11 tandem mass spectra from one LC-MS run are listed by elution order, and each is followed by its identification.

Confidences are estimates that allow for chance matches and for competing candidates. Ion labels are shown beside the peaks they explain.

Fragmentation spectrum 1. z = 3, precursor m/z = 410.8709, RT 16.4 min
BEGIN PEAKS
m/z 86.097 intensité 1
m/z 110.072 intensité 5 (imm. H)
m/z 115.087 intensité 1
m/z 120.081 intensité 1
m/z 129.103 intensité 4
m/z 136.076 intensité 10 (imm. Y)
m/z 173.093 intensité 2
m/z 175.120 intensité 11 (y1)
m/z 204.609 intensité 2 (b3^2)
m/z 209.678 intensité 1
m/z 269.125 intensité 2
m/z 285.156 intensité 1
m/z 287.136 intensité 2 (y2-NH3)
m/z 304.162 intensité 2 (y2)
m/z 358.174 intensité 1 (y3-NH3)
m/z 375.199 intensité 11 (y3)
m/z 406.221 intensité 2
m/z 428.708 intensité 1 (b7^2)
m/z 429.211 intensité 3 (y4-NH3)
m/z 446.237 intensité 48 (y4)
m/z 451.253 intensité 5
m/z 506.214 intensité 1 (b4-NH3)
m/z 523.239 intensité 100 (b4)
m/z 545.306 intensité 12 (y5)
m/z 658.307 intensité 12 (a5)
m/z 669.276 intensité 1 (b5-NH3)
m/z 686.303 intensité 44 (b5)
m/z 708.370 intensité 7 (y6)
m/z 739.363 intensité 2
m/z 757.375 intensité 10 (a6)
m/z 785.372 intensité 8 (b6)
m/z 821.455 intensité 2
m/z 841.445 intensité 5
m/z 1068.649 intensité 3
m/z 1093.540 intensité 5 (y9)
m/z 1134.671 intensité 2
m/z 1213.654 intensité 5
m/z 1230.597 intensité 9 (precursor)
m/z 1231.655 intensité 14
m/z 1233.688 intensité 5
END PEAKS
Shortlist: {"HRNDYVAAER": "99%"}
Mods: none; Molecular formula: C51H79N19O17; Monoisotopic mass: 1229.5901 Da

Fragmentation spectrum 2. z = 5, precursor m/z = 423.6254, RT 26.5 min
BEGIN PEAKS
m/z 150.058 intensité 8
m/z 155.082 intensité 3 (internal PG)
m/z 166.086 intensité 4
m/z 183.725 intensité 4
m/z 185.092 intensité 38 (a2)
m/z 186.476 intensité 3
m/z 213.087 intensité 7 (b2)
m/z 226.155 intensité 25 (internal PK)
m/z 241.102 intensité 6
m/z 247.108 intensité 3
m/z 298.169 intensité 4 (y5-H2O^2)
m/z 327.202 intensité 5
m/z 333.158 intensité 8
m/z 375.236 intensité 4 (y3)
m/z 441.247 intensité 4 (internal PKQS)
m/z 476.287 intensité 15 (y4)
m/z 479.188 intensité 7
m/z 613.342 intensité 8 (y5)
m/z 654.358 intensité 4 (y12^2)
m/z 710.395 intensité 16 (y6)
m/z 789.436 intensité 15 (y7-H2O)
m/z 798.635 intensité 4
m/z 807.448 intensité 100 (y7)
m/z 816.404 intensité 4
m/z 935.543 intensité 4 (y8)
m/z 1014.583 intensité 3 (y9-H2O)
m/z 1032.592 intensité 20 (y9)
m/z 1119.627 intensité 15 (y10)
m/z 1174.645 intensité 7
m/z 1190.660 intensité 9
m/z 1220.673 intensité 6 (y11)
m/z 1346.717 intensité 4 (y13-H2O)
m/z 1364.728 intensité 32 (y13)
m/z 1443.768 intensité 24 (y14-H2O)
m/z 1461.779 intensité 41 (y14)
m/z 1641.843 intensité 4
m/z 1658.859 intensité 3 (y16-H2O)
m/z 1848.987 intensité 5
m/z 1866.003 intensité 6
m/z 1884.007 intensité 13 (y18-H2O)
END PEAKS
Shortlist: {"DPPKQSPGSTSPKPPHTLSR": "99%"}
Mods: none; Molecular formula: C91H148N28O30; Monoisotopic mass: 2113.0916 Da

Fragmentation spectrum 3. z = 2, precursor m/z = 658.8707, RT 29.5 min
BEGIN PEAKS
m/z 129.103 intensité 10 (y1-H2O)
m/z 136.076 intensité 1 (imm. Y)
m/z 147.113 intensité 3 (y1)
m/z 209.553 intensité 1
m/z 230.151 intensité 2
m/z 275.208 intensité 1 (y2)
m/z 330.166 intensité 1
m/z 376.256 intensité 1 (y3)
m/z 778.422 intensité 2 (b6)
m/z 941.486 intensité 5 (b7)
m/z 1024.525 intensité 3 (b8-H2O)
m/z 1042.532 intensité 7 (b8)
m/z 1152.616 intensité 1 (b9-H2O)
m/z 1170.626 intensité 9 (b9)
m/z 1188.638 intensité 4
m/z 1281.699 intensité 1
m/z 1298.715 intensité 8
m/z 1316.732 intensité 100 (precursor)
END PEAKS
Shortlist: {"HRLEELYTKK": "90%"}
Mods: none; Molecular formula: C59H97N17O17; Monoisotopic mass: 1315.7248 Da

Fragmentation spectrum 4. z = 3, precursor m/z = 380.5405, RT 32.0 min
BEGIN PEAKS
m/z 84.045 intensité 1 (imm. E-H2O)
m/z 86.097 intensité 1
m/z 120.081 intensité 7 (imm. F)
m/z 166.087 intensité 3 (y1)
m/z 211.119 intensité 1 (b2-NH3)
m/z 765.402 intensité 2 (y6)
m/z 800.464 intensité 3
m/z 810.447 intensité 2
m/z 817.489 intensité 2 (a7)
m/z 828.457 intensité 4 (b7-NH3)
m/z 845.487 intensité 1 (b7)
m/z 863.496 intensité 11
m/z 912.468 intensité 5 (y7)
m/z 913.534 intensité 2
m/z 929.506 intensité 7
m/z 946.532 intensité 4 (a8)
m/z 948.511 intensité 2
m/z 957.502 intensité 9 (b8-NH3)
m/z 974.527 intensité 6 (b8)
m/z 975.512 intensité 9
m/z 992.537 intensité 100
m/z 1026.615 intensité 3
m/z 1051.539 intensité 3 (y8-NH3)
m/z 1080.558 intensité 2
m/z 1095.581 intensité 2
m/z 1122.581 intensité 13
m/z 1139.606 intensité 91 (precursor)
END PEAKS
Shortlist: {"ARFRGRTEF": "90%"}
Mods: none; Molecular formula: C50H78N18O13; Monoisotopic mass: 1138.5996 Da

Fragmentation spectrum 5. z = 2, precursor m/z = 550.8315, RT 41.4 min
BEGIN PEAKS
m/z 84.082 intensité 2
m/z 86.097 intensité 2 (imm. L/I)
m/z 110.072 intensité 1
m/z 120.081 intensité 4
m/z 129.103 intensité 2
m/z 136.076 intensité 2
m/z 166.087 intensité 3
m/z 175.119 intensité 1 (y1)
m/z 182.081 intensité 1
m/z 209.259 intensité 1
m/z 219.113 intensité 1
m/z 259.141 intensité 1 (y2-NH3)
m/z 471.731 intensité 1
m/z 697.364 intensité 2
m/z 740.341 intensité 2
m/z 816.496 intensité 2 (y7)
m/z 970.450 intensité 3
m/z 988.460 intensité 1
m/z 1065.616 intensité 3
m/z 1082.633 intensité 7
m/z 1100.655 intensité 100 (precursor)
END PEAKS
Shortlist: {"QRLNVTITR": "90%"}
Mods: none; Molecular formula: C46H85N17O14; Monoisotopic mass: 1099.6462 Da

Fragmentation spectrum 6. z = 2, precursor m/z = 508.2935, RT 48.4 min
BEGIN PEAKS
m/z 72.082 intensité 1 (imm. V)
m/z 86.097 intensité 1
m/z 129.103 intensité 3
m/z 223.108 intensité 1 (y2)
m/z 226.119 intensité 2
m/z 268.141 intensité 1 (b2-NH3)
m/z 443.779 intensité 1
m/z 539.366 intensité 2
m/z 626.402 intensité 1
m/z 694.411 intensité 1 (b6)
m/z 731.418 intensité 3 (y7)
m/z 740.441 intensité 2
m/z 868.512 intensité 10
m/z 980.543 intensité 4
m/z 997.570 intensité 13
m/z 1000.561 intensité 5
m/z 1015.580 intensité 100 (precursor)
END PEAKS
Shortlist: {"QRGPVRVGF": "90%"}
Mods: none; Molecular formula: C45H74N16O11; Monoisotopic mass: 1014.5723 Da

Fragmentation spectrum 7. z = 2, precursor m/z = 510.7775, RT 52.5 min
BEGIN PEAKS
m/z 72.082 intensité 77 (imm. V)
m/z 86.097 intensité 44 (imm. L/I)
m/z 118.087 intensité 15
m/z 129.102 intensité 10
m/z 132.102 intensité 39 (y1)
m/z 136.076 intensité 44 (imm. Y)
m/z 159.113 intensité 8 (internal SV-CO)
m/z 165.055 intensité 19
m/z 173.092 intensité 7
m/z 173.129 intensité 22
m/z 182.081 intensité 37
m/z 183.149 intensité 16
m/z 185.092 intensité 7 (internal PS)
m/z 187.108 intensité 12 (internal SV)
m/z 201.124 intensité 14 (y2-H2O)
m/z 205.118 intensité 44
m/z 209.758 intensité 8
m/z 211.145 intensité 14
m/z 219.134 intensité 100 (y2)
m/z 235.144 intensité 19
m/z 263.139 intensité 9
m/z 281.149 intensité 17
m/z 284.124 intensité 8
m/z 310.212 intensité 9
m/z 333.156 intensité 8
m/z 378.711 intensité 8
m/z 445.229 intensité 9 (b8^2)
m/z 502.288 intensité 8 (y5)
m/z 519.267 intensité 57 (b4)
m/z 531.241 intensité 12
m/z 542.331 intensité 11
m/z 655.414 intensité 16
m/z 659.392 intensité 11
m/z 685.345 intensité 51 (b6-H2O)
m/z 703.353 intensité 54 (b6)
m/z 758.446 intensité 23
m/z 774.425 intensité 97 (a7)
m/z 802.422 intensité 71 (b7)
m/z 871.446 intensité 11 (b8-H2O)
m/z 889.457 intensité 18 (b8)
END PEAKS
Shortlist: {"YRAQPSVSL": "99%"}
Mods: none; Molecular formula: C45H73N13O14; Monoisotopic mass: 1019.5400 Da

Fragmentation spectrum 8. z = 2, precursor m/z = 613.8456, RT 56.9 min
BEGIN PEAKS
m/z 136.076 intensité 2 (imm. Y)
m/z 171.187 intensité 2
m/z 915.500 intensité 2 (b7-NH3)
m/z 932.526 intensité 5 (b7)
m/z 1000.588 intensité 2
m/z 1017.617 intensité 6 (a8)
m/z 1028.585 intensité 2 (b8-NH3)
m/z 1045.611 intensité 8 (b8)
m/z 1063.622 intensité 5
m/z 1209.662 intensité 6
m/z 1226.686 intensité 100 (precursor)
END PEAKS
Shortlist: {"RRNFKVMIY": "90%"}
Mods: none; Molecular formula: C56H91N17O12S; Monoisotopic mass: 1225.6754 Da

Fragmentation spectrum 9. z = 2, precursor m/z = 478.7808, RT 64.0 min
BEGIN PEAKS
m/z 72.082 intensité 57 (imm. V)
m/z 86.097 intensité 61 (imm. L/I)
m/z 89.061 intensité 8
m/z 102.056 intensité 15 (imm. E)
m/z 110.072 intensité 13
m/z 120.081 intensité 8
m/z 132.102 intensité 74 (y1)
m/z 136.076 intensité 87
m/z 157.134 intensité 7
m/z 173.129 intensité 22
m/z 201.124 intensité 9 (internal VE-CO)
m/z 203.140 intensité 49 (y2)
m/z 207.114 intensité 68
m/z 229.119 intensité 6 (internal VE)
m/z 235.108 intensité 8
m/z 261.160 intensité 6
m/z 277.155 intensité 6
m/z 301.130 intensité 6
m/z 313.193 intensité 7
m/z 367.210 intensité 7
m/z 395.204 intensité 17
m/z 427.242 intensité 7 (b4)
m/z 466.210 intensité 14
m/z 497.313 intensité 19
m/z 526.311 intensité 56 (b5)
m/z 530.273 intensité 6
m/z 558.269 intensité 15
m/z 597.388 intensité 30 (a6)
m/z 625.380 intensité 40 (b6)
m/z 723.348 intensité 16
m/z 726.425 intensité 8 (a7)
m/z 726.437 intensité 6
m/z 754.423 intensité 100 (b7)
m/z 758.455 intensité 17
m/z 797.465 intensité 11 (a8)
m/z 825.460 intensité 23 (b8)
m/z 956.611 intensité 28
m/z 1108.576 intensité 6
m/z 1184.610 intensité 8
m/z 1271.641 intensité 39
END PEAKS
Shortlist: {"GRVNVVEAL": "99%"}
Mods: none; Molecular formula: C41H73N13O13; Monoisotopic mass: 955.5451 Da

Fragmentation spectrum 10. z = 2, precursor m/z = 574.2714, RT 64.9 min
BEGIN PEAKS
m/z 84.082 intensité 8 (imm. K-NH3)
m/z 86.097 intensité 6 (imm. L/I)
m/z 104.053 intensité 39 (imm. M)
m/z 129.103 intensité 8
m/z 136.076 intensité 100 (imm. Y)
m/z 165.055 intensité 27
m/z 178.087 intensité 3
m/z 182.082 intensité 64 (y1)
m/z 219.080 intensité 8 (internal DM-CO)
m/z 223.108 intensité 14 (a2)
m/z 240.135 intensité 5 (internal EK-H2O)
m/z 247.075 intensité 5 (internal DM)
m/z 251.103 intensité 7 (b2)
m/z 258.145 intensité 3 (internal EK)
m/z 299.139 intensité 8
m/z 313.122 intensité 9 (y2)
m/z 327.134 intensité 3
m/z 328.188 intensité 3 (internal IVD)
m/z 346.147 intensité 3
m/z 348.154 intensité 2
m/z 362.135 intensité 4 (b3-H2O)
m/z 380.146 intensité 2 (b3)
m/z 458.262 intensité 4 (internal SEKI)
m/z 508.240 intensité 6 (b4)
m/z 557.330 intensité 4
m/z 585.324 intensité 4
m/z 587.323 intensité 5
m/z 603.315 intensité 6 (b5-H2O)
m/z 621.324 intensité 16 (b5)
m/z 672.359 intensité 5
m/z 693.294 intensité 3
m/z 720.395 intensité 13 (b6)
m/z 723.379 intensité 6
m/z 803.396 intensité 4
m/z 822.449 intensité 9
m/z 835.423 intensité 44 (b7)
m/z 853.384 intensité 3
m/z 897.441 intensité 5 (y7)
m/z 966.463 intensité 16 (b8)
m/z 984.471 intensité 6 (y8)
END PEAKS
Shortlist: {"YSEKIVDMY": "99%"}
Mods: none; Molecular formula: C52H78N10O17S; Monoisotopic mass: 1146.5267 Da

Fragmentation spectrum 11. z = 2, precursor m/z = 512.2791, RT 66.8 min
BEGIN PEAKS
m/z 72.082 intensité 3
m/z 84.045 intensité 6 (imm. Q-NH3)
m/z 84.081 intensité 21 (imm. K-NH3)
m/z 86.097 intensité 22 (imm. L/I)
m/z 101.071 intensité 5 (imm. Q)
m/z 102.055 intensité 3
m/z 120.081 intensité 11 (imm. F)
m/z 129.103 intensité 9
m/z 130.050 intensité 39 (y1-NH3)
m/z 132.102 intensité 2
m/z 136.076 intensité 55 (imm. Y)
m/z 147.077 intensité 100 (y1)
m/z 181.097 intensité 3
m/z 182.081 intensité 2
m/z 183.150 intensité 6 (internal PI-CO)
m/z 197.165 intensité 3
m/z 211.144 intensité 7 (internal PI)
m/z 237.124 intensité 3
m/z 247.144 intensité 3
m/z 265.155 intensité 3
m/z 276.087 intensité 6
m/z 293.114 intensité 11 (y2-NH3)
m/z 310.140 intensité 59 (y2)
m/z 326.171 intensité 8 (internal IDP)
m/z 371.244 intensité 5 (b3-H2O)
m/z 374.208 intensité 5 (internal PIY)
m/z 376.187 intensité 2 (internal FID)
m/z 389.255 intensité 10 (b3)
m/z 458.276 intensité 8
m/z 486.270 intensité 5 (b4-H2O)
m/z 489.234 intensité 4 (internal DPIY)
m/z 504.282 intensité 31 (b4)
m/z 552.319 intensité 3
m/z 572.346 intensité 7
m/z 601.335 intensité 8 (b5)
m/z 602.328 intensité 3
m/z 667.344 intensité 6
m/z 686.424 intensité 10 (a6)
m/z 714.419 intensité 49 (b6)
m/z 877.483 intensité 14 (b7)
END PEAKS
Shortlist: {"KFIDPIYQ": "99%"}
Mods: none; Molecular formula: C50H74N10O13; Monoisotopic mass: 1022.5437 Da

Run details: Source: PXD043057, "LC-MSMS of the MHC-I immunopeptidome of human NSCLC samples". The sample derives from Homo sapiens. Sample conditions: material: lung tumor tissue; clinical group: non-small cell lung carcinoma; extract: MHC class I immunoprecipitation (W6/32), eluted peptides. Peptides analyzed as is, no protease digest. The data come from orbitrap.